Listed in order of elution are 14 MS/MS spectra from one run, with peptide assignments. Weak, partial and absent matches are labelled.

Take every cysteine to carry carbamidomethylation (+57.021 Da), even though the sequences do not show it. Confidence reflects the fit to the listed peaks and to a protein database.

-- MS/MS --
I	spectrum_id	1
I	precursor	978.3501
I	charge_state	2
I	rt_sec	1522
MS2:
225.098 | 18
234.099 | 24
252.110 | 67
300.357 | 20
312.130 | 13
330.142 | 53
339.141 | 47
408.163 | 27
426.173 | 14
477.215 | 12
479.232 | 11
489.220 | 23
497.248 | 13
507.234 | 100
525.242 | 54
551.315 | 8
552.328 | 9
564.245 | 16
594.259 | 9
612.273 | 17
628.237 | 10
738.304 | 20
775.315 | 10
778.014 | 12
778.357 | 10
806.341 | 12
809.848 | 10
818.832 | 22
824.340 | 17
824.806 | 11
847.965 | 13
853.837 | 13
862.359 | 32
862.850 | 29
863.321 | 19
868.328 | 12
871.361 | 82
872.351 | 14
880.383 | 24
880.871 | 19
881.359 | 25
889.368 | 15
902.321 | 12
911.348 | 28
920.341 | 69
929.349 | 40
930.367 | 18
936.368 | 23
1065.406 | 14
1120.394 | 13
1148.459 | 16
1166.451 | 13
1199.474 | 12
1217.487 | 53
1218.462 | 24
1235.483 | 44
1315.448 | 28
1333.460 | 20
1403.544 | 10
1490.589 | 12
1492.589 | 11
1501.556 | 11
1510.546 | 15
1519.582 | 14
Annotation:
y3 +HSS: 330.142
y4 +F: 477.215
y5 +S: 564.245
y7 +SS: 738.304
b3 +GGH: 252.110
b4 +S: 339.141
b5 +S: 426.173
b6 +V: 525.242
b7 +S: 612.273
y3-H2O: 312.130
y9-H3PO4: 936.368
y10-H3PO4: 1065.406
y12-H3PO4: 1333.460
b3-H2O: 234.099
b5-H2O: 408.163
b6-H2O: 507.234
b7-H2O: 594.259
b11-H3PO4: 1120.394
a6: 497.248
precursor-H3PO4^2: 929.349
int(HS): 225.098
Proposed sequence: GGHSSVST[Phospho]ES[Phospho]ESSSFHSS (45%); GGHSSVS[Phospho]TES[Phospho]ESSSFHSS (40%)

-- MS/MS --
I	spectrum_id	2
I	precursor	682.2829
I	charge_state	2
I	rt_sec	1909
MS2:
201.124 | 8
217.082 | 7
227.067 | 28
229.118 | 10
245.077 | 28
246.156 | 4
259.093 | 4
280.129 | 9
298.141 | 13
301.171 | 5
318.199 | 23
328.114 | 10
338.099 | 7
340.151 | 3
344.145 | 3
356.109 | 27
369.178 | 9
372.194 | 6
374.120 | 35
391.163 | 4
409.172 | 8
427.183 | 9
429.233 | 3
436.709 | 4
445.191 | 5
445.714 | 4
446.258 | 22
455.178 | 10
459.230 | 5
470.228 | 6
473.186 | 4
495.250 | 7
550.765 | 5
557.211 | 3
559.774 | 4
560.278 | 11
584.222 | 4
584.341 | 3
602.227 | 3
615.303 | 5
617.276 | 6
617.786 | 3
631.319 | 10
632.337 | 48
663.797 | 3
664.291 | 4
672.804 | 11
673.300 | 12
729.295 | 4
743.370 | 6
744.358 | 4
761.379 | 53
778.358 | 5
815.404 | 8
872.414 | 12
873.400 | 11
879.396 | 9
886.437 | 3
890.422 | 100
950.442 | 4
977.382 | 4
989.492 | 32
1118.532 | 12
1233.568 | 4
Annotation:
y2 +AR: 246.156
y5 +SGS[Phospho]: 557.211
y7 +AT: 729.295
y9 +TM[Oxidation]: 977.382
y4-H3PO4: 372.194
y5-H3PO4: 459.230
y6-H3PO4: 560.278
y7-H3PO4: 631.319
y8-H3PO4: 778.358
y9-H3PO4: 879.396
y10-H3PO4: 950.442
b3-H2O: 298.141
b4-H2O: 369.178
b5-H2O: 470.228
Proposed sequence: [Acetyl]-ATTATM[Oxidation]ATSGS[Phospho]AR (65%); [Acetyl]-ATTATM[Oxidation]ATS[Phospho]GSAR (25%)

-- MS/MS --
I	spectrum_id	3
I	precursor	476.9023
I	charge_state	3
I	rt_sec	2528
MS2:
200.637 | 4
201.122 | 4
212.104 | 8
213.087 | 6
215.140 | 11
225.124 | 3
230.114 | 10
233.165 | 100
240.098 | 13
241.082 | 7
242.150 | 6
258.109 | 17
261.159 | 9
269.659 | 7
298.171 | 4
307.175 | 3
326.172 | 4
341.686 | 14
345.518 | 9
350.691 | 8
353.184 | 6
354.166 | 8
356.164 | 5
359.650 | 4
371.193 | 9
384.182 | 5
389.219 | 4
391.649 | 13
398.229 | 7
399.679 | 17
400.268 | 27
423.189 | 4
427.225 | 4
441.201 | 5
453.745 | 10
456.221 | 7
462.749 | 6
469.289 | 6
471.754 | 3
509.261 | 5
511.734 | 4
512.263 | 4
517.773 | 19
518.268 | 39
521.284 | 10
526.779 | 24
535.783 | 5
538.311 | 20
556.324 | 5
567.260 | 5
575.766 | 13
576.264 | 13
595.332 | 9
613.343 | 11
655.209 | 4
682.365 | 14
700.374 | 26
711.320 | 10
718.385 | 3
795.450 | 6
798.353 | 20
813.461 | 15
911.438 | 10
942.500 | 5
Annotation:
y3 +PKR: 400.268
y3^2: 200.637
y4 +S[Phospho]: 567.260
y6 +GS: 711.320
y6^2: 356.164
y7 +S: 798.353
y7^2: 399.679
y8 +L: 911.438
y8^2: 456.221
b2 +FI: 261.159
b3 +Q: 389.219
b6 +ELS: 718.385
y4-H3PO4: 469.289
y5-H3PO4: 556.324
y6-H3PO4^2: 307.175
y7-H3PO4^2: 350.691
y8-H3PO4: 813.461
y9-H3PO4: 942.500
y9-H3PO4^2: 471.754
y9-H2O^2: 511.734
y10-H3PO4^2: 535.783
y10-H2O^2: 575.766
y10-NH3^2: 576.264
b6-H2O: 700.374
a2: 233.165
int(LS): 201.122
int(QE-CO): 230.114
int(QE-H2O): 240.098
int(IQ): 242.150
int(QE): 258.109
int(IQE-H2O): 353.184
int(IQE): 371.193
Proposed sequence: FIQELSGSS[Phospho]PKR (98%)

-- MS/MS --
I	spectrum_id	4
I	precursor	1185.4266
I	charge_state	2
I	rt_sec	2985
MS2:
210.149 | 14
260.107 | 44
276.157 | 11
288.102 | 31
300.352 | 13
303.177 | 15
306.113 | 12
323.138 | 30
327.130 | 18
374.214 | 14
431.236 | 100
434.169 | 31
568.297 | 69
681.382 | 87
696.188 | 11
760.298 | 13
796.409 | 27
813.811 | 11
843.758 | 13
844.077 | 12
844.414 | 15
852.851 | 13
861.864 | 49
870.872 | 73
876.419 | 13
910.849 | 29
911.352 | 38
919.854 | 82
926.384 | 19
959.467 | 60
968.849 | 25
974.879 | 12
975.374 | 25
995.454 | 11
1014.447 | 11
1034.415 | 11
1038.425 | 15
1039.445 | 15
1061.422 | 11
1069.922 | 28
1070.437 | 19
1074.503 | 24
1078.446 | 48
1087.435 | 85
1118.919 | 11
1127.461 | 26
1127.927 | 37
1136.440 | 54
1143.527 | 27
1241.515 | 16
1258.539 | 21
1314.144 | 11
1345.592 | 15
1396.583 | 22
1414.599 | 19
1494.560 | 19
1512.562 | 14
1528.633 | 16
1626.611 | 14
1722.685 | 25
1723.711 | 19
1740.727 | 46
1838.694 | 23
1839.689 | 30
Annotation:
y2 +QR: 303.177
y3 +A: 374.214
y4 +G: 431.236
y5 +H: 568.297
y6 +L: 681.382
y7 +D: 796.409
y8 +Y: 959.467
y9 +D: 1074.503
y10 +S[Phospho]: 1241.515
y16^2: 968.849
b3 +SSM: 306.113
b4 +Q: 434.169
b7 +PDN: 760.298
y10-H3PO4: 1143.527
y11-H3PO4: 1258.539
y12-H3PO4: 1345.592
y13-H3PO4: 1512.562
y14-H3PO4: 1626.611
y14-H3PO4^2: 813.811
y16-H3PO4: 1838.694
y16-H3PO4^2: 919.854
b3-H2O: 288.102
precursor-H3PO4^2: 1136.440
int(MQ): 260.107
int(PDN): 327.130
int(PDNS[Phospho]SD): 696.188
y16-H3PO4 iso1: 1839.689
Proposed sequence: SSMQPDNS[Phospho]SDS[Phospho]DYDLHGAQR (65%); SSMQPDNSS[Phospho]DS[Phospho]DYDLHGAQR (35%)

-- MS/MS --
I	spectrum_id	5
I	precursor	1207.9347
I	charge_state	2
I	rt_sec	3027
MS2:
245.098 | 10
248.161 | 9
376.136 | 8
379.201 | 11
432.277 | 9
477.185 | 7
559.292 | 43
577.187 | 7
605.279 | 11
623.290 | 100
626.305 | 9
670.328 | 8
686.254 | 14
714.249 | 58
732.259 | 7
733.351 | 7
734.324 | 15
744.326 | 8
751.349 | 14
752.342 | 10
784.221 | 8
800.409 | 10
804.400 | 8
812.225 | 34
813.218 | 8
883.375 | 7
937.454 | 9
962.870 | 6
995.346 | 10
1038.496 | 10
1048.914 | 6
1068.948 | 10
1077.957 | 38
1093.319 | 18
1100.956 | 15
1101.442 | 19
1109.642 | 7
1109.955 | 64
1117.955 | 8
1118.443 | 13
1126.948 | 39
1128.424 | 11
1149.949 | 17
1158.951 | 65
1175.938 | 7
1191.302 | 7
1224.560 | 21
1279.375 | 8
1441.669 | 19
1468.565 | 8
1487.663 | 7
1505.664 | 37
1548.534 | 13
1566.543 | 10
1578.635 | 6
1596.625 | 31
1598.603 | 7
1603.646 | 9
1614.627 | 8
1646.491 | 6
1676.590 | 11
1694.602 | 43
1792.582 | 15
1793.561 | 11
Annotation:
y2 +TK: 248.161
y3 +M: 379.201
y5 +PM[Oxidation]: 623.290
y6 +Q: 751.349
y8 +SV: 937.454
y9 +T: 1038.496
y11 +GE: 1224.560
y14 +PS[Phospho]D: 1603.646
b7: 812.225
b10 +PS[Phospho]D: 1191.302
b16: 1792.582
y5-CH4SO: 559.292
y5-H2O: 605.279
y6-NH3: 734.324
y14-H3PO4: 1505.664
y17-H3PO4^2: 962.870
b6-H3PO4: 577.187
b7-H3PO4: 714.249
b10-H3PO4: 1093.319
b15-H3PO4: 1566.543
b15-H2O: 1646.491
b16-H3PO4: 1694.602
precursor-H3PO4^2: 1158.951
precursor-CH4SO^2: 1175.938
int(PM[Oxidation]): 245.098
int(PM[Oxidation]M): 376.136
int(PM[Oxidation]MT): 477.185
Proposed sequence: YGGDS[Phospho]DHPS[Phospho]DGETSVQPM[Oxidation]MTK (85%); YGGDS[Phospho]DHPS[Phospho]DGETSVQPMM[Oxidation]TK (10%)

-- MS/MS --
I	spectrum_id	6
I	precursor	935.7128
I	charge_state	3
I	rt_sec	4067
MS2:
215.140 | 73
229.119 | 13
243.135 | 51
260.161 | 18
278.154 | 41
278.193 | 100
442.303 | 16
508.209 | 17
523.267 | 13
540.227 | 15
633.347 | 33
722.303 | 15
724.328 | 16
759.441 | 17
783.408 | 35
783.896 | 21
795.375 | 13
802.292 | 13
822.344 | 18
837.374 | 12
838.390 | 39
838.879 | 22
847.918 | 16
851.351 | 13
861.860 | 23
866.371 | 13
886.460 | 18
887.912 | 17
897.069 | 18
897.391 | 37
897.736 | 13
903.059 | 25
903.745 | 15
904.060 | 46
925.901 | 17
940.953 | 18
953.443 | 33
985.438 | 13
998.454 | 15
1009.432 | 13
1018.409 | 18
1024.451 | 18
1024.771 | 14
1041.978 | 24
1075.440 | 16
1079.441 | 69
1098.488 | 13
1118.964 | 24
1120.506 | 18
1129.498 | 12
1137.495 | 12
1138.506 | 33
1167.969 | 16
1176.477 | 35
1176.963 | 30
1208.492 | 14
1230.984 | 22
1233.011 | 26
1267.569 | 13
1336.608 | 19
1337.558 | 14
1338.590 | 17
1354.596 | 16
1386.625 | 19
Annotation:
y2 +MK: 278.154
y4 +DD: 508.209
y6 +VD: 722.303
y7 +E: 851.351
y9 +PM: 1079.441
y9^2: 540.227
y10 +E: 1208.492
y14^2: 861.860
y15^2 +K: 925.901
b2 +EL: 243.135
y18-H3PO4^2: 1075.440
y19-H3PO4^2: 1118.964
y20-H3PO4^2: 1176.477
y21-H3PO4^2: 1233.011
b9-H3PO4: 985.438
a2: 215.140
precursor-H3PO4^3: 903.059
Proposed sequence: ELLDSDS[Phospho]DKPCKEEPMEVDDDMK (70%); ELLDS[Phospho]DSDKPCKEEPMEVDDDMK (30%)

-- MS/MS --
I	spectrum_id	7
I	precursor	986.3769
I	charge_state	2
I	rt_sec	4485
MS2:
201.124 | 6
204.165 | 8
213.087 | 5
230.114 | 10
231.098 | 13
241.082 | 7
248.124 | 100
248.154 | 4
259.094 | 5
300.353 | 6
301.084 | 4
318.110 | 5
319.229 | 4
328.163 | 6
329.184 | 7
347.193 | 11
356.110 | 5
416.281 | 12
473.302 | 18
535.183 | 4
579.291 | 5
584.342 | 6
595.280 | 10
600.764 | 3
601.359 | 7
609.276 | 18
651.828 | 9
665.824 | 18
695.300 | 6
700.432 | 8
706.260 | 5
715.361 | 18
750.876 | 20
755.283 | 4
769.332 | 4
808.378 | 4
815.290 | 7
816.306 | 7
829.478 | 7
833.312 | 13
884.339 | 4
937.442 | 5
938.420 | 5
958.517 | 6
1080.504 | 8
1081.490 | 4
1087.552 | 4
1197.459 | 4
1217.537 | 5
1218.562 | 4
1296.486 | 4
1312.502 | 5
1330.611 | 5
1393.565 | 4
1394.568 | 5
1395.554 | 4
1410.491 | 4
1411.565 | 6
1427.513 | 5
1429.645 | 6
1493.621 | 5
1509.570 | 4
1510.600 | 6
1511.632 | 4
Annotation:
y2 +TQ: 248.124
y3 +V: 347.193
b5: 535.183
y2-H2O: 230.114
y2-NH3: 231.098
y3-H2O: 329.184
b9-H3PO4: 833.312
int(NNV): 328.163
Proposed sequence: SENGM[Oxidation]TGS[Phospho]ASS[Phospho]LNNVVTQ (20%); SENGM[Oxidation]T[Phospho]GSASS[Phospho]LNNVVTQ (10%); SENGM[Oxidation]TGS[Phospho]AS[Phospho]SLNNVVTQ (10%); SENGM[Oxidation]TGSAS[Phospho]S[Phospho]LNNVVTQ (10%)

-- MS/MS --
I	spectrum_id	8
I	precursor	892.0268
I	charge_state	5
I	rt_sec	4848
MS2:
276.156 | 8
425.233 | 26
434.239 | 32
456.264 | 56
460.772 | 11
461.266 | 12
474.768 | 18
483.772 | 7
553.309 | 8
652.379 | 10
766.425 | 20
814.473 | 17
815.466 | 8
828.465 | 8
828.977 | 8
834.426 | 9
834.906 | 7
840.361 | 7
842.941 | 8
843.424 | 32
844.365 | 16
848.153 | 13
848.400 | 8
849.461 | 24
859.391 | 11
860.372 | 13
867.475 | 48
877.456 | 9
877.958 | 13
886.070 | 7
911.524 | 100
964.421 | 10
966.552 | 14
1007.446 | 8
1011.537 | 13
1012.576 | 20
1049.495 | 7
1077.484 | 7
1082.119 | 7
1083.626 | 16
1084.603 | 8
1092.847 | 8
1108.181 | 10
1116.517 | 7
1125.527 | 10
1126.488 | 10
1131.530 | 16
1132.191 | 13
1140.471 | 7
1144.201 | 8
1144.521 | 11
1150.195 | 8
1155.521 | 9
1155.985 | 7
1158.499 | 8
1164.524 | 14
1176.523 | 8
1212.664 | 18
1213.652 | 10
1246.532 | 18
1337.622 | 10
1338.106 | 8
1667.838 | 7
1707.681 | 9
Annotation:
y2 +EK: 276.156
y7: 814.473
y8 +P: 911.524
y8^2: 456.264
y9 +T: 1012.576
y11 +EA: 1212.664
b5: 553.309
b6 +V: 652.379
b7 +N: 766.425
b8 +T: 867.475
b8^2: 434.239
b9 +V: 966.552
b9^2: 483.772
y15-H2O^2: 834.906
b8-H2O: 849.461
b8-H2O^2: 425.233
b9-H2O^2: 474.768
Proposed sequence: AVRPEVNTVASSDEVCDGDREKEEPPS[Phospho]PIEATPPQSLLEK (55%); AVRPEVNTVAS[Phospho]SDEVCDGDREKEEPPSPIEATPPQSLLEK (15%); AVRPEVNTVASS[Phospho]DEVCDGDREKEEPPSPIEATPPQSLLEK (15%)

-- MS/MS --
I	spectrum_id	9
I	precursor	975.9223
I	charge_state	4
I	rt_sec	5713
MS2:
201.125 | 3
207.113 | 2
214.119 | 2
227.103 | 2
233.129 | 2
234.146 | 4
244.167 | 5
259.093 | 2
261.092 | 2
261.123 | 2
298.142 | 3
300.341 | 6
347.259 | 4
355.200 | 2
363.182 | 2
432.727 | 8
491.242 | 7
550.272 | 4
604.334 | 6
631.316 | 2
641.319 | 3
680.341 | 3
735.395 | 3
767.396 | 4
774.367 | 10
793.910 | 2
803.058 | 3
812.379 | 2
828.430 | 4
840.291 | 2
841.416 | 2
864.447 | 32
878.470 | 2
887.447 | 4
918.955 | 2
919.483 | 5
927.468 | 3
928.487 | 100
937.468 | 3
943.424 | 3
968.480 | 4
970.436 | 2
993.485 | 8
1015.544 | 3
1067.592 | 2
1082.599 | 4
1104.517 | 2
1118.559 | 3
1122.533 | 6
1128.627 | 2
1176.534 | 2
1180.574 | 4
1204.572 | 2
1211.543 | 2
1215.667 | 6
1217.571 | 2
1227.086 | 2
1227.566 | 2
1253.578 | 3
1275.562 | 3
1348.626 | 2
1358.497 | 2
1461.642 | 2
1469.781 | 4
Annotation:
y2 +SK: 234.146
y4 +QE: 491.242
y5 +L: 604.334
y6 +Y: 767.396
y7 +P: 864.447
y7^2: 432.727
y8 +E: 993.485
y9 +E: 1122.533
y10 +M: 1253.578
b6: 680.341
b16^2: 927.468
b20^2: 1176.534
y9-H2O: 1104.517
b16-NH3^2: 918.955
b22-H3PO4^2: 1275.562
a2: 207.113
int(PEK): 355.200
Proposed sequence: YAQGFLPEKLPQQDHTTT[Phospho]TDS[Phospho]EMEEPYLQESK (20%); YAQGFLPEKLPQQDHTT[Phospho]TTDS[Phospho]EMEEPYLQESK (15%); YAQGFLPEKLPQQDHTTTT[Phospho]DS[Phospho]EMEEPYLQESK (15%); YAQGFLPEKLPQQDHT[Phospho]TTTDS[Phospho]EMEEPYLQESK (10%)

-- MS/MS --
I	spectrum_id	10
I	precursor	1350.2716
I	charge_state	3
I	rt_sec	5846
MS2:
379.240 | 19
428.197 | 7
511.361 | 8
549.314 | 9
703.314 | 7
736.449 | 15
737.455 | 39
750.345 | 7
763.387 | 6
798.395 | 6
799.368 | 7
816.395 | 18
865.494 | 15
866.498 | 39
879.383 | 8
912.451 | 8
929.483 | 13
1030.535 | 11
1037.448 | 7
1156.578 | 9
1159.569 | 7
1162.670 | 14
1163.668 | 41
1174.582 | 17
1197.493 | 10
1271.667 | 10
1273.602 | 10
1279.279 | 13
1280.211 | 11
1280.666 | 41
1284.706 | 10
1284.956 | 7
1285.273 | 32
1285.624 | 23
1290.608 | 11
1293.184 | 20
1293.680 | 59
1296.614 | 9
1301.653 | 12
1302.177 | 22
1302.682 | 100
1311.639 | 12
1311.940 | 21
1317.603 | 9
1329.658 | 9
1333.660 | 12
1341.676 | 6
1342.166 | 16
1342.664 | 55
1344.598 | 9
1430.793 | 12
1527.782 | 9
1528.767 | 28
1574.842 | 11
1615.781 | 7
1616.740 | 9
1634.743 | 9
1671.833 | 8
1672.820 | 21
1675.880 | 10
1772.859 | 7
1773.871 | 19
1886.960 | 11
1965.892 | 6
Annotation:
y6: 763.387
y10: 1273.602
b7: 750.345
b8 +E: 879.383
b10 +SA: 1037.448
b11 +C: 1197.493
b15: 1634.743
b15-H2O: 1616.740
precursor-H3PO4^3: 1317.603
precursor-NH3^3: 1344.598
Proposed sequence: EGPTDHLESACPLNLPLQNNHT[Phospho]AADM[Oxidation]YLSPVRS[Phospho]PK (30%); EGPTDHLESACPLNLPLQNNHTAADM[Oxidation]YLS[Phospho]PVRS[Phospho]PK (20%)

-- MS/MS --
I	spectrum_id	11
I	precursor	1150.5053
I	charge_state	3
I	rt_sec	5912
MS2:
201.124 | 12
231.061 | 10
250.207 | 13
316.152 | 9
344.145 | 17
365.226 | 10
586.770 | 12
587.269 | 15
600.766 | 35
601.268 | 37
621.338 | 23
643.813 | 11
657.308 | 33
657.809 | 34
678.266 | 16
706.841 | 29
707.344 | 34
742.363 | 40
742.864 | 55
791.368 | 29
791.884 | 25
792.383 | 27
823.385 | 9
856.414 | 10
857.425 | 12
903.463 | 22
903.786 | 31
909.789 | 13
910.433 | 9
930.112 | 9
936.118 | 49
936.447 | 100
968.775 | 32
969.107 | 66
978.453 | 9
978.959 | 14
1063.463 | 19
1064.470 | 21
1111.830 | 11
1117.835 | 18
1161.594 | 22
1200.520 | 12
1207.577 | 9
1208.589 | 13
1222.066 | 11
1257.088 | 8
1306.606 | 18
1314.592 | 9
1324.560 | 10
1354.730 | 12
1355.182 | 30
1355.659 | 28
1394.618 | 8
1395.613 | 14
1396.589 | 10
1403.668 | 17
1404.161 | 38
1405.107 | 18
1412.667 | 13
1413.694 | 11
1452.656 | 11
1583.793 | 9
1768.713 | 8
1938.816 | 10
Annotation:
y5: 621.338
y7 +SD: 823.385
y10 +PQL: 1161.594
y13^2 +PRS[Phospho]: 791.368
y25^2: 1452.656
b2 +DD: 231.061
b3 +L: 344.145
y22-H3PO4^2: 1257.088
y23-H3PO4^2: 1306.606
y24-NH3^2: 1395.613
y25-H3PO4^2: 1403.668
a3: 316.152
precursor-H3PO4^3: 1117.835
y25-H3PO4^2 iso1: 1404.161
Proposed sequence: DDLSDPPVASSCISEKS[Phospho]PRS[Phospho]PQLSDFGLER (55%); DDLSDPPVASSCIS[Phospho]EKSPRS[Phospho]PQLSDFGLER (10%); DDLSDPPVAS[Phospho]SCISEKSPRS[Phospho]PQLSDFGLER (10%); DDLSDPPVASS[Phospho]CISEKSPRS[Phospho]PQLSDFGLER (5%)

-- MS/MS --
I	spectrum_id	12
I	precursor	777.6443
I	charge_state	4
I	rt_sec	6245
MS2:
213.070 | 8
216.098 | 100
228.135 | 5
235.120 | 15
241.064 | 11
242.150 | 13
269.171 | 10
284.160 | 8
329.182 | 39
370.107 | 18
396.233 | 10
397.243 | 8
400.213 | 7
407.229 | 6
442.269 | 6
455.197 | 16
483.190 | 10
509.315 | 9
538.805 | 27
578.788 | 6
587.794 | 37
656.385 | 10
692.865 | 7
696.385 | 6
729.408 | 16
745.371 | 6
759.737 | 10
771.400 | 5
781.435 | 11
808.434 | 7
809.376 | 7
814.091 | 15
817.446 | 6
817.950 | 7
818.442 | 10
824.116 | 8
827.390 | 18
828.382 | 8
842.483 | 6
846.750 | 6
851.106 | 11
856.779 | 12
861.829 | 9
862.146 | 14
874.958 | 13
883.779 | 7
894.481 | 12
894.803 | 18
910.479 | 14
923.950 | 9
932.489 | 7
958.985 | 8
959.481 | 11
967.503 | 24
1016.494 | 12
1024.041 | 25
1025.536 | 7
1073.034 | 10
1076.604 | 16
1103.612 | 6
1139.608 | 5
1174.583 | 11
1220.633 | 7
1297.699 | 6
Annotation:
y3 +PYK: 407.229
y6 +PRS[Phospho]: 827.390
y9 +PHI: 1174.583
y9^2: 587.794
y11^2 +PI: 692.865
y21^3: 846.750
b2 +TN: 216.098
b3 +I: 329.182
b4 +L: 442.269
b17^2: 967.503
y6-H3PO4: 729.408
y6-H2O: 809.376
y7-H3PO4: 842.483
y9-H3PO4: 1076.604
y9-H3PO4^2: 538.805
y9-H2O^2: 578.788
y21-H3PO4^2: 1220.633
b17-NH3^2: 958.985
int(NI): 228.135
int(PH): 235.120
int(LQ): 242.150
b17-NH3^2 iso1: 959.481
Proposed sequence: TNILQYASTRPPTLS[Phospho]PIPHIPRS[Phospho]PYK (55%); TNILQYAS[Phospho]TRPPTLSPIPHIPRS[Phospho]PYK (15%); TNILQYASTRPPT[Phospho]LSPIPHIPRS[Phospho]PYK (5%); TNILQYAST[Phospho]RPPTLSPIPHIPRS[Phospho]PYK (5%)

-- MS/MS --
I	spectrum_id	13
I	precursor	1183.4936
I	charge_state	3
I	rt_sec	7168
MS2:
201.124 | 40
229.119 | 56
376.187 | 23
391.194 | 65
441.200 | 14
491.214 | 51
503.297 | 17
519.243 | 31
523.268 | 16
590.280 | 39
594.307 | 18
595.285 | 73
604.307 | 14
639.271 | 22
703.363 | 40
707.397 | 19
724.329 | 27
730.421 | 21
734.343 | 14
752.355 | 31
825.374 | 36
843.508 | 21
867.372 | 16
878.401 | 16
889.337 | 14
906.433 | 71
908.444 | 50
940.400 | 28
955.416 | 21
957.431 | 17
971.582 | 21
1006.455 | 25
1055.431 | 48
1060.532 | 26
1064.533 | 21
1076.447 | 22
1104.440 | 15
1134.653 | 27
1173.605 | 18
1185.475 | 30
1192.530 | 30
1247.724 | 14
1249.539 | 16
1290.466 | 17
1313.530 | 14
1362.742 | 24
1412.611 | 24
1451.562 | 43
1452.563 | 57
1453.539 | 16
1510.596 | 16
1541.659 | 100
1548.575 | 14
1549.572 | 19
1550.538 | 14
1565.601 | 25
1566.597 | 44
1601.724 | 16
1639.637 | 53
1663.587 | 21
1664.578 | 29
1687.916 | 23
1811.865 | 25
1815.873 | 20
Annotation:
y5: 519.243
y6 +A: 590.280
y7 +L: 703.363
y10 +DEI: 1060.532
y11 +L: 1173.605
y17^2: 955.416
b2 +LD: 229.119
b6: 639.271
b7 +L: 752.355
b11: 1104.440
b15: 1510.596
b16 +E: 1639.637
y15-H3PO4: 1601.724
y17-H3PO4: 1811.865
y17-H3PO4^2: 906.433
b7-H2O: 734.343
b9-H3PO4: 878.401
b11-H3PO4: 1006.455
b13-H3PO4: 1192.530
b14-H3PO4: 1249.539
b15-H3PO4: 1412.611
b16-H3PO4: 1541.659
a2: 201.124
a11: 1076.447
Proposed sequence: LDDAHSLGS[Phospho]GAGEGYEPIS[Phospho]DDELDEILAGDAEK (80%); LDDAHS[Phospho]LGSGAGEGYEPIS[Phospho]DDELDEILAGDAEK (5%)

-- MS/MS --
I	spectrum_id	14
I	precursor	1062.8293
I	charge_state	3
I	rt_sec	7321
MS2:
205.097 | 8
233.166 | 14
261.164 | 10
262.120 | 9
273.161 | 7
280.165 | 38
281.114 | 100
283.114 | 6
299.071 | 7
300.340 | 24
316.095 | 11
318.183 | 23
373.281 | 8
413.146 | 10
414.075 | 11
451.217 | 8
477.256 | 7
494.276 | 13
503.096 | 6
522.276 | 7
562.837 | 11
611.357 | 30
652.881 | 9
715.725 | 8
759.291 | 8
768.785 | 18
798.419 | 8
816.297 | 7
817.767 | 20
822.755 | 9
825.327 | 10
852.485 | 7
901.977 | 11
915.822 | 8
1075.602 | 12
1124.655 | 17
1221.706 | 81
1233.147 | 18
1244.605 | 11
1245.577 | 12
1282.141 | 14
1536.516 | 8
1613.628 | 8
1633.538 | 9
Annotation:
y3 +LIK: 373.281
y10: 1124.655
y10^2: 562.837
y11 +P: 1221.706
y11^2: 611.357
y23^2: 1282.141
b3 +DMS[Phospho]: 414.075
y12-H3PO4^2: 652.881
y16-H3PO4^2: 852.485
y23-H3PO4^2: 1233.147
b3-H3PO4: 316.095
b4-H3PO4: 413.146
Proposed sequence: DMS[Phospho]PLSETEMALGKDVT[Phospho]PPPETEVVLIK (85%)

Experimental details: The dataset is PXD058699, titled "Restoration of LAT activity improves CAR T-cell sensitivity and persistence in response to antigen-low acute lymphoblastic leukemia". The sample was obtained from Homo sapiens. Sample conditions: strain: Jurkat (CD22BBz CAR clone) co-incubated with NALM6; material: cells; time: 15 min co-incubation; extract: phosphopeptides (TiO2 and Fe-NTA enrichment); fraction: high pH fraction 6. The digesting enzyme was trypsin. MS instrument: Q Exactive HF-X | fragmentation: HCD.